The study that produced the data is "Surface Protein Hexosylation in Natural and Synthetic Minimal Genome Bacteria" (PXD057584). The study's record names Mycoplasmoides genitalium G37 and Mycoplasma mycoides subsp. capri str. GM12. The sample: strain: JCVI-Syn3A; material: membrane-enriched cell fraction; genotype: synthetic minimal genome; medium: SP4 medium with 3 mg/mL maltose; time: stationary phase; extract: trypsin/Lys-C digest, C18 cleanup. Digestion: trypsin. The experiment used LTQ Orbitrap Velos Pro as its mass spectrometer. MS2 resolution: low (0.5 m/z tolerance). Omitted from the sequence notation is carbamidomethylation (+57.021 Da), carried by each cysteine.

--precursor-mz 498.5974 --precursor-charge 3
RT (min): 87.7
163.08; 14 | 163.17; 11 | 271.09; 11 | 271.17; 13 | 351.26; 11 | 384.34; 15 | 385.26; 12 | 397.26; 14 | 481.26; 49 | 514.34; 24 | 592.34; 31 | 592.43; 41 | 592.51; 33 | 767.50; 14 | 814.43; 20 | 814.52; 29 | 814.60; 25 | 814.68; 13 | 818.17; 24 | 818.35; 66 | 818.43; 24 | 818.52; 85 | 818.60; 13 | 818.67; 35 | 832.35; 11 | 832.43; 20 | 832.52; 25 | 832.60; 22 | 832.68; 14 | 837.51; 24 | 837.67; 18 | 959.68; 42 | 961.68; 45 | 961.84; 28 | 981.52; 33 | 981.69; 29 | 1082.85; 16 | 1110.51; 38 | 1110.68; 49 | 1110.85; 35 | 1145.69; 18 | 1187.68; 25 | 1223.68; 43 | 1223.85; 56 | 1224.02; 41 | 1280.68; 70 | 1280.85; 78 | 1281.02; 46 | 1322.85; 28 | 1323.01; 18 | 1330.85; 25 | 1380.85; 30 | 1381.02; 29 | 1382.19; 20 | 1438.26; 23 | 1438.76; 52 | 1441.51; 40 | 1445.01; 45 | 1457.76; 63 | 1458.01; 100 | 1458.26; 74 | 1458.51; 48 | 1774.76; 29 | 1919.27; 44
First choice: GNVLSWSSAGAIGFK 0.90
Mods: none | Chemical formula: C68H104N18O20 | Calculated monoisotopic mass: 1492.7674 Da | Precursor error: +2.0 ppm | Explained intensity: 14% | Bonds covered: 7 of 14 | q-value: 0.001 | Precursor neutral mass: 1492.770 Da
Peak annotations: [(271.17, "b3+"), (351.26, "y3+"), (384.34, "b4+"), (592.43, "y6+"), (814.52, "b8-NH3+"), (837.51, "y9+"), (959.68, "b10+"), (1110.68, "y11+"), (1223.85, "y12+"), (1322.85, "y13+")]